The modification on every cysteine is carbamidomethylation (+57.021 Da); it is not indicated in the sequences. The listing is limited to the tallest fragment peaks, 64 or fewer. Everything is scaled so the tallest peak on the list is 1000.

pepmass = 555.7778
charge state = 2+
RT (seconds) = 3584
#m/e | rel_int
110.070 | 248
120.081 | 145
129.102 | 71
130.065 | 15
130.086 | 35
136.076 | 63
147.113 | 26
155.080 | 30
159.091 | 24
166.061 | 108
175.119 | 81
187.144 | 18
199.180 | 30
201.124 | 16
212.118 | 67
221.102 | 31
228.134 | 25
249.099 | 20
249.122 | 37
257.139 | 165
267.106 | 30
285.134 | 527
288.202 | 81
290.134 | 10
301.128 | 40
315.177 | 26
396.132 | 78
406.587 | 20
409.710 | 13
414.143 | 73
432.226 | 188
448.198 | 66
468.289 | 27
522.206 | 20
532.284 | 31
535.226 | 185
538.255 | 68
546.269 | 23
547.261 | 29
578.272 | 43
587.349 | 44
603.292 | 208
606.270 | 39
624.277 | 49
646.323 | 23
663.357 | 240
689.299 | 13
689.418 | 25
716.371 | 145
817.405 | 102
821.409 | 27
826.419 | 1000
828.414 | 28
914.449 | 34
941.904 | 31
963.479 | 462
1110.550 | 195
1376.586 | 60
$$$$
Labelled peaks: y1 (175.12), y2 (288.20), y5 (663.36), y6 (826.42), y7 (963.48), b2 (285.13), b3 (448.20), y4-NH3 (532.28), a2 (257.14), precursor-NH3^2 (547.26), precursor (1110.55), internal-NL (228.13), internal-HY (301.13), imm H (110.07), imm F (120.08), imm Y (136.08)
Assignment: FHYNFNLR
Assignment confidence: 0.98
Modified residues: none
Formula: C53H71N15O12
Error: +0.3 ppm
From protein: Male fertility factor kl5 (kl-5, Q5LJN5)
Position in protein: 2746-2753
Taxon: Drosophila melanogaster
Residues whose order the peaks leave open: N4-N6

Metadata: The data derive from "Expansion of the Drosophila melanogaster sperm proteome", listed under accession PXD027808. Source species: Drosophila melanogaster. Recorded for this sample: strain: w1118; material: sperm from seminal vesicles; time: 7 days old; medium: cornmeal medium. The proteins were cleaved with trypsin. Measurements were performed with Q Exactive as the instrument.